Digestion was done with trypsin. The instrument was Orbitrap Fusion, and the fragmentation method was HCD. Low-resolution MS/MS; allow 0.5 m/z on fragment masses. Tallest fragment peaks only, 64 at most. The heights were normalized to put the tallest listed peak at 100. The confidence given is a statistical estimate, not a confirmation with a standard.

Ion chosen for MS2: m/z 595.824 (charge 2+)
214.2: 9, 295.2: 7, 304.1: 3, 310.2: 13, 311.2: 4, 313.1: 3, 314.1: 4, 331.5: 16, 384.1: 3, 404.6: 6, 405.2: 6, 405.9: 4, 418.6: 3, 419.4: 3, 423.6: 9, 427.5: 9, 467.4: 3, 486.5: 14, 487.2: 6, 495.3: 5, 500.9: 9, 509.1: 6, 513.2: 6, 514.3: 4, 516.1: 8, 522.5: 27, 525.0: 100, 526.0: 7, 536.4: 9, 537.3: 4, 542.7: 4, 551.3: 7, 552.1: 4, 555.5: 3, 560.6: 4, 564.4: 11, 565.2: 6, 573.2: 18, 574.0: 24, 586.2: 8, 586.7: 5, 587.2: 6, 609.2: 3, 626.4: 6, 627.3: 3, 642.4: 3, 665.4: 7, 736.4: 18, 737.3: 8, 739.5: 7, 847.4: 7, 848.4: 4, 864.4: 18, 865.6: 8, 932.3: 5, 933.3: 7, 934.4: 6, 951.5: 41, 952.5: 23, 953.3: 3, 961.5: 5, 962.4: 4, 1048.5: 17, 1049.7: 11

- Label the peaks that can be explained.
  310.2: y2
536.4: y4
665.4: y5
736.4: y6
864.4: y7
951.5: y8
1048.5: y9
525.0: y9++
405.2: y3-H2O
847.4: y7-NH3
737.3: y6 isotope
848.4: y7-NH3 isotope
865.6: y7 isotope
952.5: y8 isotope
1049.7: y9 isotope

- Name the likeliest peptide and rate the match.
  AAPSQAELLYK (99%)

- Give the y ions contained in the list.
  y2, y4, y5, y6, y7, y8 and y9.

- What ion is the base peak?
  The identity of the m/z 525.0 peak is y9++: the last 9 residues (PSQAELLYK), charge 2+.

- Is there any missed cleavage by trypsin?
  Zero.